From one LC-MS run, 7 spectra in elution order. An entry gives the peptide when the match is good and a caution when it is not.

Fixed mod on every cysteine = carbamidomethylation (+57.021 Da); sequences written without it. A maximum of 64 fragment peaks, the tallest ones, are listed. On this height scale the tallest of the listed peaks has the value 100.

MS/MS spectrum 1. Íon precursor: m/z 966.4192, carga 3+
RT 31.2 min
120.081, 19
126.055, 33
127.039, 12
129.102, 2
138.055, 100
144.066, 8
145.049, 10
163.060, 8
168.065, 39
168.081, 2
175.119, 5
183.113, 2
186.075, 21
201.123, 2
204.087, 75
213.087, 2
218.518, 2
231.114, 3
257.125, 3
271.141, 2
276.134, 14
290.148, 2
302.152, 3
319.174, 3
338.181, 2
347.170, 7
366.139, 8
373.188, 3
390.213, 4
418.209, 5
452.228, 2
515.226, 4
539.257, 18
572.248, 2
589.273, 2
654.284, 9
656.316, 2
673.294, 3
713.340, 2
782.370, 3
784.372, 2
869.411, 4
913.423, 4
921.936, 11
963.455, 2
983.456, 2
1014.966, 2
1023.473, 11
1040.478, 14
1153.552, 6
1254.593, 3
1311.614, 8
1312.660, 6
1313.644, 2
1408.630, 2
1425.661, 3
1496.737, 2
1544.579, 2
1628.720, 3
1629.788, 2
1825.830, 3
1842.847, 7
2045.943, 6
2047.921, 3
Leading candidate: GAFAAN(+1054.37)GTLGNSKDSNYR (prob. 90%)
Explained peaks:
immonium F	120.081
ox HexNAc fragment	138.055
ox HexNAc fragment	144.066
ox HexNAc-2H2O	168.065
y1+	175.119
ox HexNAc-H2O	186.075
ox HexNAc	204.087
AAN internal	257.125
b3+	276.134
AFA internal	290.148
a4+	319.174
y2+	338.181
b4+	347.170
ox HexHexNAc	366.139
a5+	390.213
b5+	418.209
y3+	452.228
b6-NH3+	515.226
y4+	539.257
b7-NH3+	572.248
b7+	589.273
y5+	654.284
y12++	656.316
b8-NH3+	673.294
y13++	713.340
y6+	782.370
y15++	784.372
y7+	869.411
Y0++	921.936
y8+	983.456
Y1++	1023.473
y9+	1040.478
y10+	1153.552
y11+	1254.593
y12+	1311.614
y13-NH3+	1408.630
y13+	1425.661
Y0+	1842.847
Y1+	2045.943

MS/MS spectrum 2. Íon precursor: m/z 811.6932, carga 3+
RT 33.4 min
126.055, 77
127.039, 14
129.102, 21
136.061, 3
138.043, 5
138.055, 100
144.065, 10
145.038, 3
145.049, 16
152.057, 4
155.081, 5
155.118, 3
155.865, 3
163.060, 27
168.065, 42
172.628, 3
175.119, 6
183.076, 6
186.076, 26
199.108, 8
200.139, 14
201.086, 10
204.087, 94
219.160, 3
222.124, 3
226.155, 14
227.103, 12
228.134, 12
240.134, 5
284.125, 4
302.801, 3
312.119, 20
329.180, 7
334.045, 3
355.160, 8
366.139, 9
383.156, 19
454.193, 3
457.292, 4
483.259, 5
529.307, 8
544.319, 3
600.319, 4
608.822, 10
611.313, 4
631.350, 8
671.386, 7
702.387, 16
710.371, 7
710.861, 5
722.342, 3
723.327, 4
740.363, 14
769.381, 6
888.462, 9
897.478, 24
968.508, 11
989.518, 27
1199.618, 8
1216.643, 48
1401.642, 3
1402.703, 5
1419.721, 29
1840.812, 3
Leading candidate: N(+1216.42)ITWASSGPKR (prob. 90%)
Explained peaks:
ox HexNAc fragment	138.055
ox HexNAc fragment	144.065
GP internal	155.081
ox HexNAc-2H2O	168.065
y1+	175.119
ox HexNAc-H2O	186.076
a2+	200.139
ox HexNAc	204.087
PK internal	226.155
b2+	228.134
b3+	329.180
ox HexHexNAc	366.139
y4+	457.292
y5+	544.319
Y0++	608.822
y6+	631.350
y7+	702.387
Y1++	710.371
y8+	888.462
y9+	989.518
Y0+	1216.643
Y1+	1419.721

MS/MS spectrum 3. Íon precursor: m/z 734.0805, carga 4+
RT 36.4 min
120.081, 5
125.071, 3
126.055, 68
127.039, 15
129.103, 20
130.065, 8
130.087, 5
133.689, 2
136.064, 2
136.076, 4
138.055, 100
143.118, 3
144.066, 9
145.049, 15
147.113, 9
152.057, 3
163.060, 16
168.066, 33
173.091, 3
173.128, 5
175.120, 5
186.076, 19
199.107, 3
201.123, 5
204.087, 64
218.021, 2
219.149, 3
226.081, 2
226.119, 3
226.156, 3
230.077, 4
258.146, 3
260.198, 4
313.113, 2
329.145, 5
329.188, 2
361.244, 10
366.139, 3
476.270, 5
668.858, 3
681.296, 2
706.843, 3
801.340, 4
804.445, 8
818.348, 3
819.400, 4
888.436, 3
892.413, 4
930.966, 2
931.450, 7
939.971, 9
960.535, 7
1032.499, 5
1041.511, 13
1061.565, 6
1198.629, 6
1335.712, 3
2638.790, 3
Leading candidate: DN(+1054.37)VTNHHTGVAGSLDTIK (prob. 90%)
Explained peaks:
y1-H2O+	129.103
y1-NH3+	130.087
ox HexNAc fragment	138.055
ox HexNAc fragment	144.066
y1+	147.113
ox HexNAc-2H2O	168.066
VT-CO internal	173.128
ox HexNAc-H2O	186.076
VT internal	201.123
ox HexNAc	204.087
b2+	230.077
TGV internal	258.146
y2+	260.198
b3+	329.145
y3+	361.244
ox HexHexNAc	366.139
y4+	476.270
b6+	681.296
b7-NH3+	801.340
y8+	804.445
b7+	818.348
Y0++	939.971
y10+	960.535
Y1++	1041.511
y11+	1061.565
y12+	1198.629
y13+	1335.712

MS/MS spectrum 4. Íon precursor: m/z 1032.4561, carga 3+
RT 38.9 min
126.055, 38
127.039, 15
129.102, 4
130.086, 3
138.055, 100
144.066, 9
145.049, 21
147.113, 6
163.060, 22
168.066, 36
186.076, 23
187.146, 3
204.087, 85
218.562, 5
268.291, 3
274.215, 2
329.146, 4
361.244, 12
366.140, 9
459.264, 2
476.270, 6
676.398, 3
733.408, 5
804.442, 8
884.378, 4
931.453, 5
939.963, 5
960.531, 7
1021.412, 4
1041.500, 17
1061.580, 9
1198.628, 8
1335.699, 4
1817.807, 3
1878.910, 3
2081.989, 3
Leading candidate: DN(+1216.42)VTNHHTGVAGSLDTIK (prob. 90%)
Explained peaks:
y1-H2O+	129.102
y1-NH3+	130.086
ox HexNAc fragment	138.055
ox HexNAc fragment	144.066
y1+	147.113
ox HexNAc-2H2O	168.066
ox HexNAc-H2O	186.076
ox HexNAc	204.087
b3+	329.146
y3+	361.244
ox HexHexNAc	366.140
y4+	476.270
y7+	733.408
y8+	804.442
Y0++	939.963
y10+	960.531
Y1++	1041.500
y11+	1061.580
y12+	1198.628
y13+	1335.699
Y0+	1878.910
Y1+	2081.989

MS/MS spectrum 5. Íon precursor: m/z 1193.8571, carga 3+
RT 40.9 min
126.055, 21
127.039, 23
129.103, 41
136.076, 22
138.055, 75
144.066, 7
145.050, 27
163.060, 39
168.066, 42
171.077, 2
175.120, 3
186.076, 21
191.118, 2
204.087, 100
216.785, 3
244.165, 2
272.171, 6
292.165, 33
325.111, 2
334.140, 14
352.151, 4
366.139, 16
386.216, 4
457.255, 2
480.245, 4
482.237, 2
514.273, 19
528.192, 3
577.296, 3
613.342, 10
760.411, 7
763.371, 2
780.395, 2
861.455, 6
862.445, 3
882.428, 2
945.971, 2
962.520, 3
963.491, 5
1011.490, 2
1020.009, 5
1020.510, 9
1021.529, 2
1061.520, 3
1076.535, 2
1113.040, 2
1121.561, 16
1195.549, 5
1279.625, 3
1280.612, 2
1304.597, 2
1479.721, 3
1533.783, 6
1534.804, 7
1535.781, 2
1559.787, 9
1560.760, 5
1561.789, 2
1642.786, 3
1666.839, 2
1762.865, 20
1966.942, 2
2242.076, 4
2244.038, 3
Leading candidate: STYKPGETVN(+1540.53)TTFVGANPR (prob. 90%)
Explained peaks:
immonium Y	136.076
ox HexNAc fragment	138.055
ox HexNAc fragment	144.066
ox HexNAc-2H2O	168.066
b2-H2O+	171.077
y1+	175.120
ox HexNAc-H2O	186.076
ox HexNAc	204.087
y2+	272.171
YK internal	292.165
b3-H2O+	334.140
b3+	352.151
ox HexHexNAc	366.139
y3+	386.216
y4+	457.255
b4+	480.245
b9++	482.237
y5+	514.273
ox Hex2HexNAc	528.192
b5+	577.296
y6+	613.342
y7+	760.411
b7+	763.371
y15++	780.395
y8+	861.455
y9+	962.520
b9+	963.491
Y0++	1020.009
Y0++ iso1	1020.510
y10+	1076.535
Y1++	1121.561
b12+	1279.625
y15+	1559.787
Y1+	2242.076

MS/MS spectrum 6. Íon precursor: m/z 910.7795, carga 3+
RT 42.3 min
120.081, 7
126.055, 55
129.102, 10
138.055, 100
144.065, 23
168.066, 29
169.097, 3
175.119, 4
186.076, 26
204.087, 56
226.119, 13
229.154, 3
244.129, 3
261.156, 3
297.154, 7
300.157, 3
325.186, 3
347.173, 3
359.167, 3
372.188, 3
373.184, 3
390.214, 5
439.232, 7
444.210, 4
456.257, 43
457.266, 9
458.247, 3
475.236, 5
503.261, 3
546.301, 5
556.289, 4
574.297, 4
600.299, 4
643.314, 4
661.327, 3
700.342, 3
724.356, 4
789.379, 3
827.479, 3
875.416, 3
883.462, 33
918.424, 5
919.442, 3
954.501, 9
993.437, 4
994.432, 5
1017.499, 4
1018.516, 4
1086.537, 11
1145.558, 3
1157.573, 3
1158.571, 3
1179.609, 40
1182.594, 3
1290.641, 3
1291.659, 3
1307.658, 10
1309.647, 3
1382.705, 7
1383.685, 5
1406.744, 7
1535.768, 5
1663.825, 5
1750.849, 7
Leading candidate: not identified

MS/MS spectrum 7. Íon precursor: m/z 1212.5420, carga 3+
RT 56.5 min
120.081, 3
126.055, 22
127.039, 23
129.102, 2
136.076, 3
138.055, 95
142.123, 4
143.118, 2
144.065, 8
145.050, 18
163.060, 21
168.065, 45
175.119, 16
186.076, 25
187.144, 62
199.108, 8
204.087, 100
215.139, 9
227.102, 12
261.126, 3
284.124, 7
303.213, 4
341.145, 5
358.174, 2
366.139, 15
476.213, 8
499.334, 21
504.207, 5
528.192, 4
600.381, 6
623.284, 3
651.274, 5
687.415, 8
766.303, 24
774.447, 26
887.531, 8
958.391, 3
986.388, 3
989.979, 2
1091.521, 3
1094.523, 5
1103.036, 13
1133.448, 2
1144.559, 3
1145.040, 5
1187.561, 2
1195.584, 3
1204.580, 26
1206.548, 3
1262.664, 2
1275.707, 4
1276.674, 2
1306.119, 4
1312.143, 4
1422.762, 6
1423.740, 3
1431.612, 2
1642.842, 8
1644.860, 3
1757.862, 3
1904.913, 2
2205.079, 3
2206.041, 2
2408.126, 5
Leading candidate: no peptide assigned

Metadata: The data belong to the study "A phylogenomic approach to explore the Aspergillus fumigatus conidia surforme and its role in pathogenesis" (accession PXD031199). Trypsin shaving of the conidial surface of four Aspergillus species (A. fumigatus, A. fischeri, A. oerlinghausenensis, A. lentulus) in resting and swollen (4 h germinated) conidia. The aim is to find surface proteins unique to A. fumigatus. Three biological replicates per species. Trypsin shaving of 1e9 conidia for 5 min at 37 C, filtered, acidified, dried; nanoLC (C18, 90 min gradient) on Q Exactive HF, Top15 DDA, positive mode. Sample details: material: conidial surface peptides (trypsin shaving); medium: potato dextrose agar. The digesting enzyme was trypsin. Measurements were performed with Q Exactive HF as the instrument.